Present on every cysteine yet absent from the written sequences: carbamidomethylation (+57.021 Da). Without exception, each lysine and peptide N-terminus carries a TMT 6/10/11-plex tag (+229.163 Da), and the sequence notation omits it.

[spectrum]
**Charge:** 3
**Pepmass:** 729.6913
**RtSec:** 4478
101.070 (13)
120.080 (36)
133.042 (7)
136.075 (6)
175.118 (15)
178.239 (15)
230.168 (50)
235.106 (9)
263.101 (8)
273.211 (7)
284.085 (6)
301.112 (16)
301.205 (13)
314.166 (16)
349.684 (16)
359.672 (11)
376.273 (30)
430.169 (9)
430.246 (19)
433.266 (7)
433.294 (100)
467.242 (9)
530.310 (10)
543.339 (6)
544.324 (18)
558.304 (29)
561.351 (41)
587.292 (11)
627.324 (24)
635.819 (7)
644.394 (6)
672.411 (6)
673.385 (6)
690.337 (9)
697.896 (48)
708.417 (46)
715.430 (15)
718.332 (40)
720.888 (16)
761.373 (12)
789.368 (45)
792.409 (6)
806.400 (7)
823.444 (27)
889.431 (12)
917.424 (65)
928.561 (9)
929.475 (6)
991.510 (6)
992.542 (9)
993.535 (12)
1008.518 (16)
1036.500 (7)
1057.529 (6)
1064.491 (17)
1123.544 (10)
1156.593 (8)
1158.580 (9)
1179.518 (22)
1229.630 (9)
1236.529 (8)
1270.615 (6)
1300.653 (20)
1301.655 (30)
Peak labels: 101.070 [imm Q], 120.080 [imm F], 133.042 [imm C(cam)], 230.168 [intact tag], 235.106 [internal FD-CO], 263.101 [internal FD], 273.211 [a(1)], 301.112 [internal DGQ], 301.205 [b(1)], 376.273 [y(1)], 430.246 [b(2)], 433.294 [y(2)], 530.310 [a(3)], 543.339 [y(3)-H2O], 544.324 [y(3)-NH3], 558.304 [b(3)], 561.351 [y(3)], 690.337 [a(4)], 708.417 [y(4)], 718.332 [b(4)], 761.373 [a(5)], 789.368 [b(5)], 823.444 [y(5)], 889.431 [a(6)], 917.424 [b(6)], 1008.518 [y(7)], 1036.500 [a(7)], 1064.491 [b(7)], 1123.544 [y(8)], 1179.518 [b(8)], 1236.529 [b(9)], 1270.615 [y(9)]
Peptide candidates:
1) AEQCAQFDGQDFQGK [0.99]
PTMs: only the fixed ones; Theoretical neutral mass: 2186.0468 Da; Bond coverage: 14 of 14; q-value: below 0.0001; Taxon: Felis catus; Observed mass: 2186.052 Da

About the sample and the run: The specimen is from Felis catus. Conditions of this sample: material: kidney cortex. Peptides were produced with trypsin as the protease. Mass spectrometer used: Orbitrap Fusion Lumos.